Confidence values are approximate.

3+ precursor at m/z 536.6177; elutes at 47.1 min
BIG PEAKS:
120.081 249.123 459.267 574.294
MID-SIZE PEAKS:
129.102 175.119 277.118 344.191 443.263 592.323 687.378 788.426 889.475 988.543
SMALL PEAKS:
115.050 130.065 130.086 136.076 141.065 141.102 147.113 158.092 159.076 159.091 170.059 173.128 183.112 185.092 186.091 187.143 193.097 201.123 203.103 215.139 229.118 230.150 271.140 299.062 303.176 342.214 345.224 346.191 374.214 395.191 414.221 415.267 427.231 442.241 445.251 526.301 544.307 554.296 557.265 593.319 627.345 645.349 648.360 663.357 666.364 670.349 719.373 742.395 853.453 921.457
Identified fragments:
175.119  y1 +R
345.224  y3 +GL
459.267  y4 +N
574.294  y5 +D
687.378  y6 +L
344.191  y6++
788.426  y7 +T
889.475  y8 +T
988.543  y9 +V
666.364  y11++ +TK[+114.0429]
277.118  b2 +FE
719.373  b5 +TK[+114.0429]V
158.092  y1-NH3
442.241  y4-NH3
557.265  y5-NH3
670.349  y6-NH3
249.123  a2
173.128  internal VT-CO
183.112  internal VT-H2O
185.092  internal TT-H2O
187.143  internal TL-CO
201.123  internal VT
203.103  internal TT
215.139  internal TL
229.118  internal LD
342.214  internal K[+114.0429]V
443.263  internal TK[+114.0429]V
544.307  internal TK[+114.0429]VT
120.081  imm F
Best hit: FETK[+114.0429]VTTLDNGLR
Certainty: high, 99%
Elemental formula: C69H114N20O24
Theoretical neutral mass: 1606.8315 Da
Matched intensity: 73%
Bonds covered: 9 of 12
Organism: Mus musculus

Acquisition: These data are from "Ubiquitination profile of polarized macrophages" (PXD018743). The sample under study is from Mus musculus. Sample details: material: macrophages; treatment: lipopolysaccharide; extract: K-ε-GG ubiquitin remnant peptide enrichment. Digested with trypsin. MS/MS on Q Exactive, fragmentation by HCD.